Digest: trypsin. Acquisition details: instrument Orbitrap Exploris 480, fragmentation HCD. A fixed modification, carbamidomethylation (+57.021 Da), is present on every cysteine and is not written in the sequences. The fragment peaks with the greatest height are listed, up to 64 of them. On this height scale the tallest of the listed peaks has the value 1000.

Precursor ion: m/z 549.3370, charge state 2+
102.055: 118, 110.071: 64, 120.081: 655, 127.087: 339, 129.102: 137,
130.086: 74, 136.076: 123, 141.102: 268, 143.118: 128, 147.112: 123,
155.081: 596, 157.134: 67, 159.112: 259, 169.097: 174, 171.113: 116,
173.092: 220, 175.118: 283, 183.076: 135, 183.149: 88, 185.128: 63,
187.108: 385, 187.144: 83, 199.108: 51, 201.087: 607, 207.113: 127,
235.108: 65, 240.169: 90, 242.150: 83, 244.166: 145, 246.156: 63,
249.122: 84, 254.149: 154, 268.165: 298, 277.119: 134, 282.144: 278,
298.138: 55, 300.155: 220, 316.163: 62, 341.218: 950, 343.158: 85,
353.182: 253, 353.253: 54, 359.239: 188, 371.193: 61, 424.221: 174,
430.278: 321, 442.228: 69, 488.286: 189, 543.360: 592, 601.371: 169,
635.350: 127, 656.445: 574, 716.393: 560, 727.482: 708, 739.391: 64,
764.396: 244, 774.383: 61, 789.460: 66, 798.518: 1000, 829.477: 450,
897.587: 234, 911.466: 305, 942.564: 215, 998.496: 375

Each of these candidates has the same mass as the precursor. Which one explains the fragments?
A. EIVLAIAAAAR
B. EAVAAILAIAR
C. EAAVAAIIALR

The answer is B. Matching the b and y ions to the spectrum gives 2 for A, 13 for B and 8 for C.

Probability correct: 99%
Fragment ions:
798.52 → y8
727.48 → y7
201.09 → b2
543.36 → y5
656.45 → y6
430.28 → y4
175.12 → y1
282.14 → b3-H2O
353.18 → b4-H2O
897.59 → y9
173.09 → a2
300.16 → b3
359.24 → y3
424.22 → b5-H2O
183.08 → b2-H2O
143.12 → int. AV-CO
102.06 → a1
171.11 → int. AV
242.15 → int. AVA
442.23 → b5
157.13 → int. AI-CO
185.13 → int. AI
246.16 → y2
371.19 → b4
Looks chimeric with: VSFEFFPPK (2+), giving y1 147.11, b2 187.11, y2 244.17, y3 341.22, y4 488.29, y5 635.35, y6 764.40, y7 911.47, y8 998.50